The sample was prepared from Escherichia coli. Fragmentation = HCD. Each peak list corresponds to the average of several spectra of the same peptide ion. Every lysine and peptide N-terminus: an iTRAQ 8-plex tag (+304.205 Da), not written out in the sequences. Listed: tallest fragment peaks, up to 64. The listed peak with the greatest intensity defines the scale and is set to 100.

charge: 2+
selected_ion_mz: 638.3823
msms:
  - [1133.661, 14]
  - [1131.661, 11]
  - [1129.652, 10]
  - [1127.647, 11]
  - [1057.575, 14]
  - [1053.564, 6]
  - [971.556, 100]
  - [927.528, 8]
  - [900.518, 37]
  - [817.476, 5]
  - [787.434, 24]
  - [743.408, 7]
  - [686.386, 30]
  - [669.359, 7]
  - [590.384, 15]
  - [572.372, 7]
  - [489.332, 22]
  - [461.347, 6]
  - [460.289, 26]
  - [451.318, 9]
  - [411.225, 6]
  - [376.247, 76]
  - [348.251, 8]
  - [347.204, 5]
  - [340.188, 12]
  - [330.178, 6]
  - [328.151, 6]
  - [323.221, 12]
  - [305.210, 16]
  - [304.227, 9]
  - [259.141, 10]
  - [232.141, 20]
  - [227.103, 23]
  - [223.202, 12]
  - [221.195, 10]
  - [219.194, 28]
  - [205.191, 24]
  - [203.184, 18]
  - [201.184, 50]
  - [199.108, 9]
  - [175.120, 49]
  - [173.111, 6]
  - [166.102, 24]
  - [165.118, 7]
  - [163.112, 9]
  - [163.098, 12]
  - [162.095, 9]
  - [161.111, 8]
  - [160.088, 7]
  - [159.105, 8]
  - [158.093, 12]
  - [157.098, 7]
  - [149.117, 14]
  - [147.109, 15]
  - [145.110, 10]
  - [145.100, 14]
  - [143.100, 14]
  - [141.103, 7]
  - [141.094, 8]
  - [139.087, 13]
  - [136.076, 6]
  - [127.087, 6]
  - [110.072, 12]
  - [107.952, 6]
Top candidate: AITPEIATR - confident, 99%
Elemental formula: C49[13C]7H98N15[15N]O17
From protein: Outer membrane protein A (ompA, P0A910)
Order taken from the database: P4-E5, A7-T8
Peak assignments:
y1	175.120
y3	347.204
y4	460.289
y6	686.386
y7	787.434
y8	900.518
b1	376.247
b2	489.332
b3	590.384
y1-NH3	158.093
y2-NH3	259.141
y3-NH3	330.178
y6-NH3	669.359
b3-H2O	572.372
int. TPE	328.151
int. PEI	340.188
int. PEIA	411.225
tag ion	305.210